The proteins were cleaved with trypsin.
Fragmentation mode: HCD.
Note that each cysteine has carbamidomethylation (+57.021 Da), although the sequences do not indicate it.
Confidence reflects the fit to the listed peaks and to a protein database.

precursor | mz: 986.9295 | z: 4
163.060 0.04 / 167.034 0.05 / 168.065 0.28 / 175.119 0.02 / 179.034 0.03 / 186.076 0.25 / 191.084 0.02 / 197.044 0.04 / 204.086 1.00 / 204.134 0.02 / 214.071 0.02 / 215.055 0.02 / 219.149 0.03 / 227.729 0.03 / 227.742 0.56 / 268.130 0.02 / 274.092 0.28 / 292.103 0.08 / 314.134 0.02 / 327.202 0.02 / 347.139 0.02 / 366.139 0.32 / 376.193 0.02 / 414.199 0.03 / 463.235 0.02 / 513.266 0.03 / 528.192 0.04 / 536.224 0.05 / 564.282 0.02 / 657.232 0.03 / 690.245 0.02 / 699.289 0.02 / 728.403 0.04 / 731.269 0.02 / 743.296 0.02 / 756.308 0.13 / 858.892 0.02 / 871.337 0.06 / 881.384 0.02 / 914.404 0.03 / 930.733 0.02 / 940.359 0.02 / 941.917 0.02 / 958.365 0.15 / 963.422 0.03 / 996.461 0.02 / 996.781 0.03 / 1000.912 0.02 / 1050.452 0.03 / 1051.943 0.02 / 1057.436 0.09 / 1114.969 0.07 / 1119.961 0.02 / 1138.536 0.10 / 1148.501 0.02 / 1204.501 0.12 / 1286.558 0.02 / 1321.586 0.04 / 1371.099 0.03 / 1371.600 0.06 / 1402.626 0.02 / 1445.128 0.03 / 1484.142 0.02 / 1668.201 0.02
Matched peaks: 175.119 (y1), 376.193 (y3), 536.224 (y4), 699.289 (y5), 756.308 (y6), 871.337 (y7), 958.365 (y8), 1057.436 (y9), 1204.501 (y10), 858.892 (y16(2+)), 1286.558 (y35(3+)), 347.139 (b3), 1000.912 (b18(2+)), 1050.452 (b19(2+)), 1114.969 (b20(2+)), 1371.099 (b26(2+)), 940.359 (y8-H2O), 914.404 (y17-H2O(2+)), 191.084 (a2), 314.134 (int(PTD)), 414.199 (int(PSTGA)), 513.266 (int(PSTGAV)), 1371.600 (b26(2+) iso1)
Best candidate: SMQPGSDQNHFCQPTDVAVEPSTGAVFVSDGYCNSR
ID confidence: 90%
Alternatives: nothing close
Formula: C164H246N48O60S3
Error: +1.3 ppm
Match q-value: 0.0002
Neutral mass: 3943.689 Da
Residues the ladder does not order: M2-Q3, P4-A18, P21-V26, N34-S35